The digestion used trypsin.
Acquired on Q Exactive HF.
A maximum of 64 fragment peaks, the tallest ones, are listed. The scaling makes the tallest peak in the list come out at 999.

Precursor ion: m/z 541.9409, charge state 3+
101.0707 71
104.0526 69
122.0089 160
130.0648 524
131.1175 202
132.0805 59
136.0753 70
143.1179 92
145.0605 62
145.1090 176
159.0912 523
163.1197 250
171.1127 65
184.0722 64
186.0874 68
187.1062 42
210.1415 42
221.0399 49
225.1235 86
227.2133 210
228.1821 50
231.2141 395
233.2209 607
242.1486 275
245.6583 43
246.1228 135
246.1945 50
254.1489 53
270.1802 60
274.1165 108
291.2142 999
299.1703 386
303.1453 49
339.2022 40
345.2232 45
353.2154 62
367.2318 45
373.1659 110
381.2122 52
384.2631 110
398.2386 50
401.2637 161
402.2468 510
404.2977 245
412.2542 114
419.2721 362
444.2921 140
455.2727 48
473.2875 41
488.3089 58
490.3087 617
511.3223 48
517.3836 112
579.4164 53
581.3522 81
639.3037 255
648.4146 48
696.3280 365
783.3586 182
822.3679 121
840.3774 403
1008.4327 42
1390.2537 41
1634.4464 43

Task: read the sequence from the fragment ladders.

The precursor at m/z 541.9409 with charge 3+ has a neutral mass of 1622.801 Da.

Take water plus a proton (19.018) as the start and read the y series from the C-terminus:
y1 291.2142: +272.1964 = K(+144.10)
y2 419.2721: +128.0579 = Q
y3 490.3087: +71.0366 = A
y4 639.3037: +148.9950 = C(+45.99)
y5 696.3280: +57.0243 = G
y6 783.3586: +87.0306 = S
y7 840.3774: +57.0188 = G
Interval from the last y ion to the full peptide (MH+): 783.43 = a gap (residues unknown)

b ions read from the N-terminal end; the starting point is a proton (1.007):
b2 242.1486: +241.1413 = perhaps L/I + Q (order unknown)
b3 299.1703: +57.0217 = G
b4 412.2542: +113.0839 = L/I
b5 511.3223: +99.0681 = V

Across the two ladders, b 511.3223 to the complement of y 840.3774: 273.12 = perhaps S + W (order unknown)

That gives [241.1413 Da]GLV[273.12 Da]GSGC[Methylthio]AQK[iTRAQ4plex]; these steps do not settle the rest. Read L as L or I.

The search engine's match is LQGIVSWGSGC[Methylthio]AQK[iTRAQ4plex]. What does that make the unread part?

241.1413: LQ, 241.143 by calculation
273.12: SW, 273.111 by calculation
Peptide mass: 1622.803 Da (calculated).

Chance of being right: 99%
Ion assignments: immonium Q at 101.07; internal-GI-CO at 143.12; internal-GS at 145.06; intact tag at 145.11; immonium W at 159.09; internal-GI at 171.11; internal-QG at 186.09; internal-VS at 187.11; y2²⁺ at 210.14; internal-C[Methylthio]A at 221.04; b2-NH3 at 225.12; b2 at 242.15; y3²⁺ at 245.66; internal-SW-CO at 246.12; internal-GIV at 270.18; internal-SW at 274.12; y1 at 291.21; b3 at 299.17; internal-QGIV at 398.24; y2-H2O at 401.26; y2-NH3 at 402.25; b4 at 412.25; y2 at 419.27; y3-NH3 at 473.29; y3 at 490.31; b5 at 511.32; y4 at 639.30; y5 at 696.33; y6 at 783.36; y7-H2O at 822.37; y7 at 840.38